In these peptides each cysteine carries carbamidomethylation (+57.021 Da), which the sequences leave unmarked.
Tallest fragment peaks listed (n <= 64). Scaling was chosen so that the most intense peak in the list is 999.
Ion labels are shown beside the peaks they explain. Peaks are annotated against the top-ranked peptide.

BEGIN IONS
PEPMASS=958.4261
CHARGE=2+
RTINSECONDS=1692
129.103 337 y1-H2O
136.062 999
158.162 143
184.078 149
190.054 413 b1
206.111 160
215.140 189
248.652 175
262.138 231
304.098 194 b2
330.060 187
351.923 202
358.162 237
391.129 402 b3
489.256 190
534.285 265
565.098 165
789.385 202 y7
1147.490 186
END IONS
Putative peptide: [Acetyl]-M[Oxidation]NSSTSAGVYANGNDNKK, 60%; else anything else, 40%
Neutral mass: 1914.838 Da

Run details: Source species: Mus musculus. Experimental condition: material: CD11b+ myeloid bone marrow cells; genotype: Ptpn11 D61G heterozygous; time: 2 h; medium: serum-free medium; extract: TiO2-enriched phosphopeptides. Proteolysis: trypsin. The instrument in this experiment was Q Exactive.